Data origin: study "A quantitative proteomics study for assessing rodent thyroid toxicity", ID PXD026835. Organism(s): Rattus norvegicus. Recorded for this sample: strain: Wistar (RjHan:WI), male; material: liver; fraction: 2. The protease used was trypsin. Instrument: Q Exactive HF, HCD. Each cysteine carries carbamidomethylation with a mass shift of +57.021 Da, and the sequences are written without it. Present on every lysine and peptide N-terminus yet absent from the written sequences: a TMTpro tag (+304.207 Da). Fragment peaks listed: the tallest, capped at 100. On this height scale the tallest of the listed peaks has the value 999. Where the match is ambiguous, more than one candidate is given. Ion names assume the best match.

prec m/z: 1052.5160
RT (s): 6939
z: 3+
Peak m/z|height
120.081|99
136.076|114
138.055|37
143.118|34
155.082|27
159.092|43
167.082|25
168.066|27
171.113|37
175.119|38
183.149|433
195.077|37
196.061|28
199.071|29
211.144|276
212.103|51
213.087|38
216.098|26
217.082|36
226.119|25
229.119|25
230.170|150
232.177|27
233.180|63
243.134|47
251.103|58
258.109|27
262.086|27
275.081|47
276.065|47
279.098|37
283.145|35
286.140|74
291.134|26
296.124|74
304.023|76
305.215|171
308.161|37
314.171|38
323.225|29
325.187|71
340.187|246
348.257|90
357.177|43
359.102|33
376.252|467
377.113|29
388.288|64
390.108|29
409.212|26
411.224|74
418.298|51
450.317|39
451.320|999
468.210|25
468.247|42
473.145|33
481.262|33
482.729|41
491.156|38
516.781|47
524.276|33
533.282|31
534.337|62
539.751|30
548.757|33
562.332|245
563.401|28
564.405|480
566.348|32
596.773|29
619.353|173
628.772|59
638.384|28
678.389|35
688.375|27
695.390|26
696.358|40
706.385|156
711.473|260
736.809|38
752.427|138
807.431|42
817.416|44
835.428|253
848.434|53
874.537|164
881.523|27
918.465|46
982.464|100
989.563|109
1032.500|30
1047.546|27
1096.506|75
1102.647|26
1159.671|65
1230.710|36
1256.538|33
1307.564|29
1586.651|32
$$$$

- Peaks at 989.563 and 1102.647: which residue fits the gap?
  Gap 113.084: leucine or isoleucine (L/I), residue mass 113.084.

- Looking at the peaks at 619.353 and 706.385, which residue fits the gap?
  The two peaks differ by 87.032; this matches serine (S), residue mass 87.032.

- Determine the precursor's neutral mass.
  The expression (m/z − 1.00728) × 3 evaluates to 3154.526 Da.

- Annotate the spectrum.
  y_1 at 451.320, y_2 at 564.405, y_3 at 711.473, y_4 at 874.537, y_5 at 989.563, y_6 at 1102.647, y_7 at 1159.671, y_8 at 1230.710, b_1 at 376.252, b_2 at 562.332, b_3 at 619.353, b_4 at 706.385, b_5 at 835.428, b_6 at 982.464, b_7 at 1096.506, b_8 at 1256.538, b_11 at 1586.651, b_4-H2O at 688.375, b_5-H2O at 817.416, b_6-CH4SO at 918.465, b_9-CH4SO at 1307.564, a_1 at 348.257, a_2 at 534.337, a_4 at 678.389, a_5 at 807.431, internal GL-CO at 143.118, internal GL at 171.113, internal PL-CO at 183.149, internal SE-H2O at 199.071, internal PL at 211.144, internal NP at 212.103, internal TN at 216.098, internal SE at 217.082, internal LD at 229.119, internal LE at 243.134, internal DY-CO at 251.103, internal EAG at 258.109, internal M(+15.99)N at 262.086, internal NC at 275.081, internal CD at 276.065, internal DY at 279.098, internal GLD at 286.140, internal LEA at 314.171, internal NPL at 325.187, internal PLE at 340.187, internal AGLD at 357.177, internal CDT-H2O at 359.102, internal CDT at 377.113, internal NCD at 390.108, internal PLEA at 411.224, internal PLEAG at 468.247, internal NCDT at 491.156, Imm-F at 120.081, Imm-Y at 136.076, Imm-W at 159.092, intact tag at 305.215

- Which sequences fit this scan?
  AWGSEM(+15.99)NCDTNPLEAGLDYFIK (confidence 0.99)

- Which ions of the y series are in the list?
  y1, y2, y3, y4, y5, y6, y7 and y8.

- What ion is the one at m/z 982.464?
  m/z 982.464, ion b_6, the first 6 residues (AWGSEM), charge 1+.

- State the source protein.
  Dimethylglycine dehydrogenase, mitochondrial (Dmgdh, Q63342), residues 719 to 740.